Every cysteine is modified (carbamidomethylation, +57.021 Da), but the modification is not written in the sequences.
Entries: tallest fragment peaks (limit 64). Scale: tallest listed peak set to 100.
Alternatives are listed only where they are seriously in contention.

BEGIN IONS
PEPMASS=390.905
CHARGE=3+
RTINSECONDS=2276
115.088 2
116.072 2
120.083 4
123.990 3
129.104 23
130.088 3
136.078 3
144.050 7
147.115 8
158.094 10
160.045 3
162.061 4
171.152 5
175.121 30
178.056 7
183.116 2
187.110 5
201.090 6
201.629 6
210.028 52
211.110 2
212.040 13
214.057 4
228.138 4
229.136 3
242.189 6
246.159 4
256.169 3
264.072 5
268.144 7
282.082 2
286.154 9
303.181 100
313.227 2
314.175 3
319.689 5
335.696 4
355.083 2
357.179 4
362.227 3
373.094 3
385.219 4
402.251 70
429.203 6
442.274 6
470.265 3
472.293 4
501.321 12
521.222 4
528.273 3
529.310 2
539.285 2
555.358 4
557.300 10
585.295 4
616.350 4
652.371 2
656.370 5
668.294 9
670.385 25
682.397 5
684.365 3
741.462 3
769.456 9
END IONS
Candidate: IKAELDVVGAR (confident, 99%)
Chemical formula: C51H91N15O16
Calculated mass: 1169.6768 Da
Explained intensity: 58%
Protein's organism: Carnobacterium divergens
Neutral mass: 1169.693 Da
Order taken from the database: none
Peaks accounted for:
y1	175.121
y2	246.159
y3	303.181
y4	402.251
y4^2+	201.629
y5	501.321
y6	616.350
y10^2+	529.310
b2	242.189
b3	313.227
b4	442.274
b5	555.358
b6	670.385
b6^2+	335.696
b7	769.456
y1-NH3	158.094
y2-NH3	229.136
y3-NH3	286.154
b6-H2O	652.371
a7	741.462
int(AE)	201.090
int(VGA)	228.138
int(VVG)	256.169
int(AEL)	314.175
int(AELD)	429.203

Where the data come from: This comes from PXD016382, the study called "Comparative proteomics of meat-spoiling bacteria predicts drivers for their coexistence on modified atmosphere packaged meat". Recorded for this sample: material: bacterial cells; medium: meat simulation medium; time: exponential growth phase. Enzymatic digestion was performed using trypsin. The fragmentation method was HCD, and the measurements were made on Q Exactive HF-X.